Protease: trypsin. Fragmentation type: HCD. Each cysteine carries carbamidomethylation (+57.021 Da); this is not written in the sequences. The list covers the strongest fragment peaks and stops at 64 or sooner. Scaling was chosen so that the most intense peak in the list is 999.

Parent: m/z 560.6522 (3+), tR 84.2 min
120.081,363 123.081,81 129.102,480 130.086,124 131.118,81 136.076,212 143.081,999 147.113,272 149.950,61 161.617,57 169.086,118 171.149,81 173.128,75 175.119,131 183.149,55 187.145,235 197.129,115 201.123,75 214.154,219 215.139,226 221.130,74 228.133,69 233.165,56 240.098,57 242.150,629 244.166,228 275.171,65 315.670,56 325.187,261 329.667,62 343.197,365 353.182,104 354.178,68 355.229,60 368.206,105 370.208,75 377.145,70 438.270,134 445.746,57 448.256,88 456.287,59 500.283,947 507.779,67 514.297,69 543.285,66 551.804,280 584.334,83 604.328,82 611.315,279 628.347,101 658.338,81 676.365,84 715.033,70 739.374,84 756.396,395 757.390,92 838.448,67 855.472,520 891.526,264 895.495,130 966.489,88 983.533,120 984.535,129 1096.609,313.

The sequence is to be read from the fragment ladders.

For the precursor at m/z 560.6522 in charge state 3+, the neutral mass is 1678.935 Da.

y series (read from the C-terminus; start 19.018, water plus a proton):
y1 147.113: +128.095 = K
y2 275.171: +128.058 = Q
y4 500.283: +225.112 = a gap (could be P + Q, in either order)
y5 628.347: +128.064 = Q
y6 756.396: +128.049 = Q
y7 855.472: +99.076 = V
y8 983.533: +128.061 = Q
y9 1096.609: +113.076 = L/I
Step from the last y ion to MH+: 583.33 = residues left unassigned

The b series is read from the N-terminus and starts from a proton (1.007):
b 143.081: +142.074 = a gap consistent with A + A
b 242.150: +99.069 = V
b 343.197: +101.047 = T
b 456.287: +113.090 = L/I
b 584.334: +128.047 = Q

So far the sequence reads [142.074]VTLQLQVQQ[225.112]QK, with masses in place of the unread parts. Read L as L or I.

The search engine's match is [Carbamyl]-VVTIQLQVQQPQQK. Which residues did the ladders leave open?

- [Carbamyl]-V: calculated 142.074, observed 142.074
- PQ: calculated 225.111, observed 225.112
Calculated mass 1678.937 Da; observed 1678.935 Da.

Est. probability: 99%
Explained peaks:
147.113: y1
275.171: y2
500.283: y4
628.347: y5
756.396: y6
855.472: y7
983.533: y8
1096.609: y9
143.081: b1
242.150: b2
343.197: b3
456.287: b4
584.334: b5
129.102: y1-H2O
130.086: y1-NH3
611.315: y5-NH3
739.374: y6-NH3
838.448: y7-NH3
966.489: y8-NH3
604.328: y10-NH3++
325.187: b3-H2O
438.270: b4-H2O
214.154: a2
173.128: internal VT-CO
187.145: internal TI-CO
197.129: internal TI-H2O
201.123: internal VT
215.139: internal TI
228.133: internal QV
354.178: internal QQP
370.208: internal QLQ
984.535: y8 13C